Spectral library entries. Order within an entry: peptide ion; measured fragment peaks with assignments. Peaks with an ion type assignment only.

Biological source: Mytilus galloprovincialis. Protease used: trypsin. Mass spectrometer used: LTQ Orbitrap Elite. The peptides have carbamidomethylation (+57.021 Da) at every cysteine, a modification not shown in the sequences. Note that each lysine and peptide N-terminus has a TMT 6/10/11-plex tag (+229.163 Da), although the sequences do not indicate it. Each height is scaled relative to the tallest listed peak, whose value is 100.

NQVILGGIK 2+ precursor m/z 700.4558
BEGIN PEAKS
230.170 ... 90 = tag ion
316.219 ... 13 = a1
344.214 ... 36 = b1
376.276 ... 45 = y1
444.277 ... 22 = a2
472.272 ... 82 = b2
489.362 ... 8 = y2
543.345 ... 32 = a3
546.381 ... 16 = y3
554.316 ... 6 = b3-NH3
571.341 ... 100 = b3
603.403 ... 75 = y4
656.429 ... 14 = a4
684.423 ... 68 = b4
716.487 ... 67 = y5
797.510 ... 36 = b5
829.571 ... 53 = y6
854.528 ... 12 = b6
911.553 ... 35 = b7
928.647 ... 19 = y7
1024.638 ... 9 = b8
1056.697 ... 9 = y8
END PEAKS
Conf.: 99%

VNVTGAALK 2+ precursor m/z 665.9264
BEGIN PEAKS
230.170 ... 100 = tag ion
301.151 ... 3 = internal TGAA
301.244 ... 26 = a1
329.238 ... 26 = b1
376.276 ... 29 = y1
415.286 ... 4 = a2
443.281 ... 36 = b2
489.360 ... 12 = y2
514.355 ... 19 = a3
542.351 ... 18 = b3
560.397 ... 15 = y3
631.434 ... 5 = y4
643.398 ... 15 = b4
688.456 ... 25 = y5
700.420 ... 15 = b5
743.459 ... 12 = a6
771.455 ... 27 = b6
789.502 ... 33 = y6
842.495 ... 31 = b7
888.573 ... 11 = y7
955.580 ... 12 = b8
985.580 ... 4 = y8-NH3
1002.614 ... 27 = y8
END PEAKS
Conf.: 99%

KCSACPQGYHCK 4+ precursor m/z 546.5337
BEGIN PEAKS
110.071 ... 100 = immonium H
133.043 ... 12 = immonium C(cam)
136.076 ... 32 = immonium Y
230.170 ... 55 = tag ion
283.140 ... 13 = internal PQG
376.275 ... 26 = y1
536.306 ... 88 = y2
665.835 ... 9 = b8-NH3^2
673.365 ... 34 = y3
893.449 ... 9 = y5
905.530 ... 16 = b4
1065.547 ... 10 = b5
END PEAKS
Conf.: 99%

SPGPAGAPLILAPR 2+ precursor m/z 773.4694
BEGIN PEAKS
155.082 ... 4 = internal PG
175.119 ... 5 = y1
211.144 ... 7 = internal PL
230.171 ... 64 = tag ion
255.145 ... 11 = y2-NH3
272.172 ... 8 = y2
289.208 ... 29 = a1
317.202 ... 27 = b1
324.228 ... 7 = internal PLI
326.183 ... 5 = y3-NH3
343.210 ... 7 = y3
380.194 ... 5 = internal PGPAG
451.231 ... 15 = internal PGPAGA
471.279 ... 4 = b3
696.391 ... 8 = b6
767.426 ... 35 = b7
779.515 ... 30 = y7
850.553 ... 7 = y8
907.576 ... 18 = y9
977.560 ... 14 = b9
978.606 ... 9 = y10
1075.663 ... 21 = y11
1090.646 ... 4 = b10
1132.685 ... 32 = y12
1229.738 ... 100 = y13
1545.938 ... 5 = prec
END PEAKS
Conf.: 99%

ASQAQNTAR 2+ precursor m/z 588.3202
BEGIN PEAKS
101.071 ... 17 = immonium Q
158.092 ... 25 = y1-NH3
175.119 ... 90 = y1
229.129 ... 15 = y2-NH3
230.170 ... 85 = tag ion
246.156 ... 19 = y2
273.212 ... 34 = a1
287.135 ... 14 = internal SQA
301.207 ... 32 = b1
388.239 ... 27 = b2
444.220 ... 16 = y4-NH3
461.247 ... 13 = y4
488.303 ... 18 = a3
516.297 ... 100 = b3
570.308 ... 11 = b4-NH3
660.341 ... 23 = y6
687.397 ... 22 = a5
715.393 ... 83 = b5
788.403 ... 21 = y7
829.436 ... 55 = b6
875.433 ... 91 = y8
930.479 ... 16 = b7
1175.633 ... 50 = prec
END PEAKS
Conf.: 99%